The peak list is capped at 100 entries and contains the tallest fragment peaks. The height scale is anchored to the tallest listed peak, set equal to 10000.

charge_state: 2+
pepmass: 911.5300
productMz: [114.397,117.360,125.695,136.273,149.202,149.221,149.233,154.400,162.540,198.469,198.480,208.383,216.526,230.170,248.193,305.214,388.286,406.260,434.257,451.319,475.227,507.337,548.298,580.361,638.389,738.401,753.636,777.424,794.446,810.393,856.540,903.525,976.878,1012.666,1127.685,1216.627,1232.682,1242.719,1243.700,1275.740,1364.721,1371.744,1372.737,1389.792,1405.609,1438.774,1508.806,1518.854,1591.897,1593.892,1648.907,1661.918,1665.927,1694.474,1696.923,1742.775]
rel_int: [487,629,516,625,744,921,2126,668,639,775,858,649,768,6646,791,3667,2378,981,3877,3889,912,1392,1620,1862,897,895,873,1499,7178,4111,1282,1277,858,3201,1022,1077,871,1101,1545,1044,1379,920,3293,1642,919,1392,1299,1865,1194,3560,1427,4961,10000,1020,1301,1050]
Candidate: [+304.2071]-ENFDK[+304.2071]EK[+304.2071]
Probability: 99%
Theoretical neutral mass: 1821.0454 Da
Bonds covered: 6 of 6
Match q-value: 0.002
Measured neutral mass: 1821.045 Da
Residues the ladder does not order: none
Fragment assignments:
305.214  cleaved tag
406.260  a1
434.257  b1
451.319  y1
548.298  b2
580.361  y2
810.393  b4
1012.666  y3
1127.685  y4
1371.744  b6

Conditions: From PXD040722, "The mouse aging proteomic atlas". Biological source: Mus musculus. The sample: strain: C57BL/6J; genotype: wild type; mixed in run: ages 6, 15, 24 and 30 months. The peptides come from proteins digested with trypsin. Recorded on Orbitrap Fusion Lumos.